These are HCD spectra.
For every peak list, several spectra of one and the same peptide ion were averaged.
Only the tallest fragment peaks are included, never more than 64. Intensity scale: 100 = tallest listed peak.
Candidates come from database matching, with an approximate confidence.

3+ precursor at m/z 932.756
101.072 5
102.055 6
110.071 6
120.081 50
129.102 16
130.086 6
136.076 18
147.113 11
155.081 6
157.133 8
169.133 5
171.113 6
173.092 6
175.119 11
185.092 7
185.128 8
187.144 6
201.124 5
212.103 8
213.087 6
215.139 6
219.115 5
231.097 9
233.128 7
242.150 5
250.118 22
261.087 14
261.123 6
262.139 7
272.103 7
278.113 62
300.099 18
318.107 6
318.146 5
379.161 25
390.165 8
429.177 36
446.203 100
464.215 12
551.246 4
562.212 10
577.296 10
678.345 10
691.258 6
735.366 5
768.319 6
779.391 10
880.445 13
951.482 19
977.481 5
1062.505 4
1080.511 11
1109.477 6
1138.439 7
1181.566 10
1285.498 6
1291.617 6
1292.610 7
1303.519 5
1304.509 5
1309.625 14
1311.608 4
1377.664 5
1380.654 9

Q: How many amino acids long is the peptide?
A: 25 amino acid residues.

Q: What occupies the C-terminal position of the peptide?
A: Lysine, i.e. K.

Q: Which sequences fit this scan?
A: {"NYTPYEGDESFLAGATEATTTLW(+15.99)DK": "near certain, 99%"}

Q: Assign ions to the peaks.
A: 147.11 (y1), 262.14 (y2), 464.22 (y3), 577.30 (y4), 678.35 (y5), 779.39 (y6), 880.45 (y7), 951.48 (y8), 1080.51 (y9), 1181.57 (y10), 1309.63 (y12), 1380.65 (y13), 278.11 (b2), 379.16 (b3), 768.32 (b6), 1303.52 (b11), 129.10 (y1-H2O), 130.09 (y1-NH3), 446.20 (y3-H2O), 1062.51 (y9-H2O), 1291.62 (y12-H2O), 1292.61 (y12-NH3), 261.09 (b2-NH3), 1138.44 (b10-H2O), 1285.50 (b11-H2O), 250.12 (a2), 155.08 (internal AT-H2O), 157.13 (internal LA-CO), 173.09 (internal AT), 185.13 (internal LA), 187.14 (internal TL-CO), 213.09 (internal TE-H2O), 215.14 (internal TL), 231.10 (internal TE), 233.13 (internal PY-CO), 242.15 (internal LAG), 261.12 (internal PY), 318.11 (internal W(+15.99)D), 390.17 (internal PYE), 562.21 (internal PYEGD), 691.26 (internal PYEGDE), 102.06 (imm(E)), 120.08 (imm(F)), 136.08 (imm(Y)), 1304.51 (b11 13C)

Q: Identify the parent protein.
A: Formate acetyltransferase 1 (pflB, P09373), residues 33 to 57.

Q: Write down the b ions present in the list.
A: b2, b3, b6 and b11.

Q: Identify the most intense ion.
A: m/z 446.203 is assigned as y3-H2O, that is, the last 3 residues (WDK), charge 1+ after loss of water.

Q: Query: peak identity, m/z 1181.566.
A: m/z 1181.566 is assigned as y10, that is, the last 10 residues (TEATTTLWDK), charge 1+.